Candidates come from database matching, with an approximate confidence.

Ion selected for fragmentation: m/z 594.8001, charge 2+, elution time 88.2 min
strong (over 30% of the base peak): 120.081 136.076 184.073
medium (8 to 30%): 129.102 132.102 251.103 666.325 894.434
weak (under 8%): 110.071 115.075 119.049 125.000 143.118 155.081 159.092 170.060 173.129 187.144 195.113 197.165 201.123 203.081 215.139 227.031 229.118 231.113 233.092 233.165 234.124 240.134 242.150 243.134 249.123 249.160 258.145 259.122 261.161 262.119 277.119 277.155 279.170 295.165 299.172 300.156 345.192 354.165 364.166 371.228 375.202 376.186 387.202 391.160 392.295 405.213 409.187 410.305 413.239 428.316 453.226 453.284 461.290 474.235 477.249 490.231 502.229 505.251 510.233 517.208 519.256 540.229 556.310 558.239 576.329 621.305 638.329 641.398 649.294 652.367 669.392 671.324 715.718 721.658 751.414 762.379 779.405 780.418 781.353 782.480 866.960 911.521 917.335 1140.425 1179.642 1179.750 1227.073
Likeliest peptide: KEFNFLDYL (0.99)
Mods: none; Calculated monoisotopic mass: 1187.5863 Da; Precursor error: -0.5 ppm; Intensity explained: 43%; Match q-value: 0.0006; Protein match: Protein timeless homolog (TIMELESS, Q9UNS1); Residues: 687-695; Neutral mass: 1187.586 Da
What each peak is: immonium Y 136.076, immonium F 120.081, y1+ 132.102, b7+ 894.434, b5+ 666.325, b4-NH3+ 502.229, y2+ 295.165, b5-NH3+ 649.294, b2-H2O+ 240.134, b3+ 405.213, FNF internal 409.187, b4+ 519.256, FLD internal 376.186, b2+ 258.145, a5+ 638.329, EFN internal 391.160, NFL internal 375.202, y2-H2O+ 277.155, b3-H2O+ 387.202, a6+ 751.414, b6-NH3+ 762.379, NFLD internal 490.231, b6+ 779.405

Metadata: Organism of origin: Homo sapiens. Experimental condition: material: lung tumor tissue; clinical group: non-small cell lung carcinoma; extract: MHC class I immunoprecipitation (W6/32), eluted peptides. Protease treatment was omitted before the peptides were measured. Instrument of acquisition: orbitrap.